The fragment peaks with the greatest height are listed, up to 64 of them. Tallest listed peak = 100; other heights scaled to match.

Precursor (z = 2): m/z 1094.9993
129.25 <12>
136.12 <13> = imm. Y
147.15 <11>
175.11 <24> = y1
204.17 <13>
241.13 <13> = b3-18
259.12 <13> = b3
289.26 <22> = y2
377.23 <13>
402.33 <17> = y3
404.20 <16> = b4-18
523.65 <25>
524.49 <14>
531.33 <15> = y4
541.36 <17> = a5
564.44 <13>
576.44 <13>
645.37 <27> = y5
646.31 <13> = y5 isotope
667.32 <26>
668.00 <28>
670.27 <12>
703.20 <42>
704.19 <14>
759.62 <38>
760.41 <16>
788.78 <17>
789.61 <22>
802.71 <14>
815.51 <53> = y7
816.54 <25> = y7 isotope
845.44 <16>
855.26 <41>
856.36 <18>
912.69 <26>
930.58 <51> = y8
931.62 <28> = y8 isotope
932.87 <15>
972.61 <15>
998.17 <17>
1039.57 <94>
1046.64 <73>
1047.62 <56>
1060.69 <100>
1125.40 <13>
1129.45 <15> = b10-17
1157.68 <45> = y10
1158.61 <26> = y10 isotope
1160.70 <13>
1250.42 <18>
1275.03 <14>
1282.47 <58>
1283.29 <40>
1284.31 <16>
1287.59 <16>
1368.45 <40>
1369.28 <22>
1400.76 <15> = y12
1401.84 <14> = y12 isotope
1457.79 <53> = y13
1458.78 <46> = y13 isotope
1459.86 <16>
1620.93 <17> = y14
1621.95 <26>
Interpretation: GNSYFYGNENIDGLNELNR (very high, 99%)
Modified residues: none
Monoisotopic mass: 2187.9821 Da
Error: +0.9 ppm
Share of listed intensity explained: 34%
Cleavages seen: 12 of 18
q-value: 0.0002
Residues the ladder does not order: G1-S3, Y4-F5, N8-E9, N10-I11, G13-L14

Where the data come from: Sample origin: Arabidopsis thaliana. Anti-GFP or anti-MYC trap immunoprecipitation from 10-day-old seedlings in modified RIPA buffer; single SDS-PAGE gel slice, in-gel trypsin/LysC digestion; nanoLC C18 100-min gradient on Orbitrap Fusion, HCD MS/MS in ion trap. The sample: material: seedlings; time: 10 days old. Digestion of the proteins employed trypsin. The experiment used Orbitrap Fusion as its mass spectrometer. Fragment tolerance: 0.5 m/z.